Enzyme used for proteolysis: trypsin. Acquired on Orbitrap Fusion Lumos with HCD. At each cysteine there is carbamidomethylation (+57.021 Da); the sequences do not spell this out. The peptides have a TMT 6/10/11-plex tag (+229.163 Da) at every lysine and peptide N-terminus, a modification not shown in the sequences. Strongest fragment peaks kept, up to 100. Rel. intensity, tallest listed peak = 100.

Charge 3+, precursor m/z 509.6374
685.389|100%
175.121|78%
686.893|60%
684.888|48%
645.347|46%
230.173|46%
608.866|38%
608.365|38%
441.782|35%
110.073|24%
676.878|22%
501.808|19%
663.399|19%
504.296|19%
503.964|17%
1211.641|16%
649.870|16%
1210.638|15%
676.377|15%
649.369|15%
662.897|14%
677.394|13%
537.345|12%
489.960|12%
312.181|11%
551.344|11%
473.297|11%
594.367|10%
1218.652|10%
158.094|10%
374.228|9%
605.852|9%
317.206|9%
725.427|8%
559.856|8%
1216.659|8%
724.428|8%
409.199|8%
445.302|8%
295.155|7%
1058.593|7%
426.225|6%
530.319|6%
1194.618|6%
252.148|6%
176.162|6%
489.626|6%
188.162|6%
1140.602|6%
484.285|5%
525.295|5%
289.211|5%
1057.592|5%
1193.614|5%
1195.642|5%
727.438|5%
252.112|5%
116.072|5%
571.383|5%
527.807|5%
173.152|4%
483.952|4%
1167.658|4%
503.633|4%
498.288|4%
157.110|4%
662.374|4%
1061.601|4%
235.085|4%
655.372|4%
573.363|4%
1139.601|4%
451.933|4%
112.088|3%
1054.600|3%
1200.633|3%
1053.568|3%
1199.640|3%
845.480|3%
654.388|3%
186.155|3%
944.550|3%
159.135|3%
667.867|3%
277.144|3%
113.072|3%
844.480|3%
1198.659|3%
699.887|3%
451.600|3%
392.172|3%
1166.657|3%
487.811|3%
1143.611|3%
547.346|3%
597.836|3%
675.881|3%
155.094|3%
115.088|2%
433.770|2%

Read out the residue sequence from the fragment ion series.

Precursor record: m/z 509.6374 | charge 3+ | neutral mass 1525.890 Da.

y series, read from the C-terminus, beginning at water plus a proton (19.018):
y1 175.121: +156.103 = R
y2 312.181: +137.060 = H
y3 426.225: +114.044 = N
y4 525.295: +99.070 = V
y? 1054.600: +529.305 = residues left unassigned
Intact peptide (MH+) less the final y ion: 472.30 = a gap that fits R + S, after taking off the terminal +229.16 (order open)

b series read N-terminus first; origin at a proton (1.007):
b1 317.206: +316.199 = S with the terminal +229.16
b2 374.228: +57.022 = G
b3 473.297: +99.069 = V
b4 530.319: +57.022 = G
b5 645.347: +115.028 = D

Between the cleavages of b 645.347 and y 525.295, by the precursor mass: 357.26 = K(+229.16)

The match is SGVGDKVNHR (calculated mass 1525.873 Da).

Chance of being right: 99%
Fragment matches:
- 175.121: y1
- 312.181: y2
- 426.225: y3
- 525.295: y4
- 441.782: y5²⁺
- 1054.600: y7
- 527.807: y7²⁺
- 605.852: y9²⁺
- 317.206: b1
- 374.228: b2
- 473.297: b3
- 530.319: b4
- 645.347: b5
- 501.808: b6²⁺
- 551.344: b7²⁺
- 608.365: b8²⁺
- 157.110: y1-H2O
- 158.094: y1-NH3
- 295.155: y2-NH3
- 409.199: y3-NH3
- 289.211: a1
- 445.302: a3
- 503.633: prec-H2O³⁺
- 503.964: prec-NH3³⁺
- 571.383: internal KVN
- 110.073: immonium H
- 112.088: immonium R-NH3
- 230.173: intact tag
- 504.296: prec-NH3³⁺ M+1
- 608.866: b8²⁺ M+1